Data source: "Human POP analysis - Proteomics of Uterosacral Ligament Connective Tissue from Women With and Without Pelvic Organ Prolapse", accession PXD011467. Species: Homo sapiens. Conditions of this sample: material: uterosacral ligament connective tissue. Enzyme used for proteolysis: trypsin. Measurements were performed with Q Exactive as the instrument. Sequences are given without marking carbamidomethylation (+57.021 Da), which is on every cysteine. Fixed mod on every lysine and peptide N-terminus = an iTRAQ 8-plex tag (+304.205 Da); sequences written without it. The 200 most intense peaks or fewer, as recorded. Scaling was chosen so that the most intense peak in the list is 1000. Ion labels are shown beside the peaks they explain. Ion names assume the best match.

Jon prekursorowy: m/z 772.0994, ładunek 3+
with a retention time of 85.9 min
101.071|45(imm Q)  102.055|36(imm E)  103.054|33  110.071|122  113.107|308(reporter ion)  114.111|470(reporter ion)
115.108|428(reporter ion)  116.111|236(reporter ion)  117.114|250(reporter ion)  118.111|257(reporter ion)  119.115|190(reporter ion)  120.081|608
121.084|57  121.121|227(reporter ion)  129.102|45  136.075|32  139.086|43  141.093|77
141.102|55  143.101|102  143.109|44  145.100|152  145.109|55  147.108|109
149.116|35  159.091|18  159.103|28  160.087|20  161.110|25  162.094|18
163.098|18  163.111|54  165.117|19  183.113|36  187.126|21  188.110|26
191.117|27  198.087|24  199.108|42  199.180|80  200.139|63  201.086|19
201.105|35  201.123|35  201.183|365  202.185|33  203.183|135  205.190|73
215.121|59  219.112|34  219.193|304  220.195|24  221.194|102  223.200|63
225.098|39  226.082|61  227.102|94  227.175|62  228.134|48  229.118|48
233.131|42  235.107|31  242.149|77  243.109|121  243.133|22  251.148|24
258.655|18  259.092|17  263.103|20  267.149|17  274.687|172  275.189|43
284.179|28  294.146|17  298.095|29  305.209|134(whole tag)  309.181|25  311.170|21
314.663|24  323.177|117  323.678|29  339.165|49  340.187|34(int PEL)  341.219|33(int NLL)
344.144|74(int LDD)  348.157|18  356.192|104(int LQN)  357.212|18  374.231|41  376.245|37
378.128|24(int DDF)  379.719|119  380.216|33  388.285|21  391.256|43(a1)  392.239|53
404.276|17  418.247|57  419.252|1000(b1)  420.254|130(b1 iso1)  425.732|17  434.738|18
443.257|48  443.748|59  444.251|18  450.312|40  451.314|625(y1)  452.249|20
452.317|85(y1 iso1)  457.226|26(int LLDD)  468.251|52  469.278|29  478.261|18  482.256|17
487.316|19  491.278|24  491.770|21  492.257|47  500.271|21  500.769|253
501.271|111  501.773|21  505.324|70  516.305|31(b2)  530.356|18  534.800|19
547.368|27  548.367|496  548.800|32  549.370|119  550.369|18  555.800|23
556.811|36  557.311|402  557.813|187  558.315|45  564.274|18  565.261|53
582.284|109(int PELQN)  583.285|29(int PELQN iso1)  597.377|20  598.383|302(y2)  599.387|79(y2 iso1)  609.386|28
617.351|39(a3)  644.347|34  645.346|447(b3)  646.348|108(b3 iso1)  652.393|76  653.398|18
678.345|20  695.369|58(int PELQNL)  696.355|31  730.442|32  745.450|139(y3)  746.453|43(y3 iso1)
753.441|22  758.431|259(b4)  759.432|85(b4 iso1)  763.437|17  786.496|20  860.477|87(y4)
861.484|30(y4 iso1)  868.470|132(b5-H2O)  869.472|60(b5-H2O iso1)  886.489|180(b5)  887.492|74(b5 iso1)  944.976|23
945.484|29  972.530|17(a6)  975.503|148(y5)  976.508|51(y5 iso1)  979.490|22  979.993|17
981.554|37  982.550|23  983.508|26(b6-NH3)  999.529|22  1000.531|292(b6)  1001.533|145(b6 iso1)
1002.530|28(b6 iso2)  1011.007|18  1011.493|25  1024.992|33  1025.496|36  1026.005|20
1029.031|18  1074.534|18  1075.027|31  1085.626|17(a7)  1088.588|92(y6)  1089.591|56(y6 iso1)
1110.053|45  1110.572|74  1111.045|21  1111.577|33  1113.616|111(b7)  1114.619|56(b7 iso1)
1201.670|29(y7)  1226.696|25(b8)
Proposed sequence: NPELQNLLLDDFFK [high, 99%]
PTMs: only the fixed ones
Explained intensity: 49%
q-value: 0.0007
Measured neutral mass: 2313.276 Da
Stretches of unproven order: none